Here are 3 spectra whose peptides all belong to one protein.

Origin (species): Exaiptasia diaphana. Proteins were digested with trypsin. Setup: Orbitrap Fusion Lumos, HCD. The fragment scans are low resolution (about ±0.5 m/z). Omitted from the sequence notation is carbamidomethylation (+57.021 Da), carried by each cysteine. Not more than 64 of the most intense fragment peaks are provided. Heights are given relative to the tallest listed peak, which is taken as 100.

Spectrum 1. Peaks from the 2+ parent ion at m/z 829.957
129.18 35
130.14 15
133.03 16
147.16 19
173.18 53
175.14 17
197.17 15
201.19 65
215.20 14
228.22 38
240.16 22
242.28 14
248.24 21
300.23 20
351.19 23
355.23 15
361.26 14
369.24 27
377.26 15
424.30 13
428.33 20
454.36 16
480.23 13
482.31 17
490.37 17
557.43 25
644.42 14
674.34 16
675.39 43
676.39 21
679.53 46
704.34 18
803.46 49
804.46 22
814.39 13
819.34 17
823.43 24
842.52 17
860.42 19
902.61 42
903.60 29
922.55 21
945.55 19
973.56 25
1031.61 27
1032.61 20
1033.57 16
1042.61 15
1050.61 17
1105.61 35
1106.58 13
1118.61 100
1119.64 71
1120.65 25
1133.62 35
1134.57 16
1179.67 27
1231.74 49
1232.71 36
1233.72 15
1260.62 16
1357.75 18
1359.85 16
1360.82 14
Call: TVVQLSEVQGQLTTR (99%)
Peak identities:
y10: 1118.61
y10 iso1: 1119.64
b2: 201.19
a2: 173.18
y11: 1231.74
y7: 803.46
y6: 675.39
y8: 902.61
y11 iso1: 1232.71
y8 iso1: 903.60
y9: 1031.61
y7 iso1: 804.46
y6 iso1: 676.39
y9 iso1: 1032.61
b4: 428.33
b3: 300.23
y4: 490.37
y1: 175.14
y12: 1359.85
y3: 377.26
y12 iso1: 1360.82

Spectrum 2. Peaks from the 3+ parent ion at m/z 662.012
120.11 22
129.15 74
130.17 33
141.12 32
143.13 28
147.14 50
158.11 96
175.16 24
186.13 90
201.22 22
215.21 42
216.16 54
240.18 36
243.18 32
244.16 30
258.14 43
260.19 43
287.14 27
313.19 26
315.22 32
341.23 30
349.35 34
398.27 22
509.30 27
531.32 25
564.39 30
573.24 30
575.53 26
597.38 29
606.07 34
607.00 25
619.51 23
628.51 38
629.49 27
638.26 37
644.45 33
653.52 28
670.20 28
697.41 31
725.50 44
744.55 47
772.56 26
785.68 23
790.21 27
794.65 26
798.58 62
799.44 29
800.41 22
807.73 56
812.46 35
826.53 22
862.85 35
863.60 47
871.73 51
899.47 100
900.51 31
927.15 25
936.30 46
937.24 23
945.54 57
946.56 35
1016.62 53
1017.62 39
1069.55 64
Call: IEQFQQVDSHRQVLEK (99%)
Peak identities:
y1-18: 129.15
b13^2: 798.58
y13^2: 807.73
y14^2: 871.73
y1: 147.14
y15^2: 936.30
a2: 215.21
y10^2: 606.07
b2: 243.18
y11^2: 670.20
y6: 772.56
y15-18^2: 927.15
imm F: 120.11

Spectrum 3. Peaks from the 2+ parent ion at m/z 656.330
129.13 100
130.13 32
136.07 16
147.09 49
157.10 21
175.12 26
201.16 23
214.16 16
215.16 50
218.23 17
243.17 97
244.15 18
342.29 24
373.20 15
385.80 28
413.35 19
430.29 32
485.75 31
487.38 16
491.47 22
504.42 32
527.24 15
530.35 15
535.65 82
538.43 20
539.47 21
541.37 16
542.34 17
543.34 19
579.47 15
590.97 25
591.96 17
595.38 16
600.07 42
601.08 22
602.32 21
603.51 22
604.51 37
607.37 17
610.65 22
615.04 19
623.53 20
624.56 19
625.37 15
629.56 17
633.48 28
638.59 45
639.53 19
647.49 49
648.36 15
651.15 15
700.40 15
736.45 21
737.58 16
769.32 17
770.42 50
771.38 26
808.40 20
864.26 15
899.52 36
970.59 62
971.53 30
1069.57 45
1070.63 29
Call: LEVAEHEAQSAK (99%)
Peak identities:
y1-18: 129.13
b2: 243.17
y10^2: 535.65
y9: 970.59
y7: 770.42
a2: 215.16
precursor-18^2: 647.49
y1: 147.09
y10: 1069.57
y11^2: 600.07
y8: 899.52
y5: 504.42
y9^2: 485.75
y9 iso1: 971.53
y10 iso1: 1070.63
y6: 633.48
y7^2: 385.80
y7 iso1: 771.38
b3: 342.29
y2-17: 201.16
b7: 808.40
b4: 413.35
b5: 542.34
y2: 218.23

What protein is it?
Kinectin-like (A0A913YVC4).

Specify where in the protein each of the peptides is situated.
IEQFQQVDSHRQVLEK (411-426), LEVAEHEAQSAK (831-842), TVVQLSEVQGQLTTR (937-951).

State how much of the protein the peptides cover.
They cover 4% of the protein, 43 of its 1087 residues.